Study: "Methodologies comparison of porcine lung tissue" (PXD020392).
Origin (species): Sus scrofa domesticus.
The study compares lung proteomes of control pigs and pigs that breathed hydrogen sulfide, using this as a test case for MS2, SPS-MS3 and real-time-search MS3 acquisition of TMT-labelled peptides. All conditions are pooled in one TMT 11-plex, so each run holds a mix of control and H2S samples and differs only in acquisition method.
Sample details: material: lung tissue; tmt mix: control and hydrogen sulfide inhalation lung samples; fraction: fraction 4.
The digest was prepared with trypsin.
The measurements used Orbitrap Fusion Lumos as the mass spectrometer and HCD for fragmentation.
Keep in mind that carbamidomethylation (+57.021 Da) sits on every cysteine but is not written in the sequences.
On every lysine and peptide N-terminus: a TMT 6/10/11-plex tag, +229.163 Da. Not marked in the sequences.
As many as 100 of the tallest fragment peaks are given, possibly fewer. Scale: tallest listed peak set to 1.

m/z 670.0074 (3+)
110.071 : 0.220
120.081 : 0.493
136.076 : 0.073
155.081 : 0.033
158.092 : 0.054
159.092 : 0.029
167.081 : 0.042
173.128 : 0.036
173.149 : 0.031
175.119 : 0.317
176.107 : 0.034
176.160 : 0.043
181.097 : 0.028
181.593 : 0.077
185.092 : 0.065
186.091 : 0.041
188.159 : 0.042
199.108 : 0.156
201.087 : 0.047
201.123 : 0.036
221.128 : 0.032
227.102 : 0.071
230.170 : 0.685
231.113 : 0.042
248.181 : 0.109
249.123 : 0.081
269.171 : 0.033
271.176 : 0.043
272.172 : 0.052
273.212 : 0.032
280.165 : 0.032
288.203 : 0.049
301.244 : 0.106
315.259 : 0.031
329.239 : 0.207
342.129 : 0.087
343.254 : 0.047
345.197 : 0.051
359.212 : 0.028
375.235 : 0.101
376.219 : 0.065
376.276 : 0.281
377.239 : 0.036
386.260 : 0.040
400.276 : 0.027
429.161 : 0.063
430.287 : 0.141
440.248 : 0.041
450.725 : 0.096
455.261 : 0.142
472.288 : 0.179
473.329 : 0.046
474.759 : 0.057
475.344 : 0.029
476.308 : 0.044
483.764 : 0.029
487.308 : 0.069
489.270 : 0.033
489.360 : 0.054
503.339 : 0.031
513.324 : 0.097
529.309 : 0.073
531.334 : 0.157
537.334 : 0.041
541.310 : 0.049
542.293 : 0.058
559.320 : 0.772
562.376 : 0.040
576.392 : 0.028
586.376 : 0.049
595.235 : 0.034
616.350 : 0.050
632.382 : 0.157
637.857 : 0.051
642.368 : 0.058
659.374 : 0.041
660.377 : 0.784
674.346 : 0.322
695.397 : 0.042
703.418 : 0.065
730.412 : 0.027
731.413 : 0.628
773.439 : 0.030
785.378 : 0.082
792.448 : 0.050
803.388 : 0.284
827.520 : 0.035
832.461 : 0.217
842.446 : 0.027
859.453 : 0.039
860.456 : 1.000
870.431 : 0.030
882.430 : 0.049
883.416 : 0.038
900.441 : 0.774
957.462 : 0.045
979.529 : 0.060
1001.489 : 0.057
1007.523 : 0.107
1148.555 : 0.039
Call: VTTEAEFTPEDSPSIR
Estimated probability: 99%
Modifications: only the fixed ones
Matched intensity: 78%
Peak identities: 120.081 (Imm-F); 158.092 (y1-NH3); 167.081 (internal SP-H2O); 173.128 (internal SI-CO); 175.119 (y1); 181.097 (internal TP-H2O); 185.092 (internal SP); 199.108 (internal TP); 201.087 (internal EA); 201.123 (internal SI); 221.128 (internal FT-CO); 227.102 (internal PE); 230.170 (whole tag); 231.113 (internal FT-H2O); 249.123 (internal FT); 271.176 (y2-NH3); 280.165 (y5^2+); 288.203 (y2); 301.244 (a1); 329.239 (b1); 342.129 (internal PED); 375.235 (y3); 429.161 (internal PEDS); 430.287 (b2); 450.725 (y8^2+); 455.261 (y4-NH3); 472.288 (y4); 503.339 (a3); 513.324 (b3-H2O); 531.334 (b3); 541.310 (y5-H2O); 542.293 (y5-NH3); 559.320 (y5); 632.382 (a4); 642.368 (b4-H2O); 660.377 (b4); 674.346 (y6); 703.418 (a5); 731.413 (b5); 785.378 (y7-H2O); 803.388 (y7); 832.461 (a6); 842.446 (b6-H2O); 860.456 (b6); 882.430 (y8-H2O); 883.416 (y8-NH3); 900.441 (y8); 979.529 (a7); 1001.489 (y9); 1007.523 (b7); 1148.555 (y10)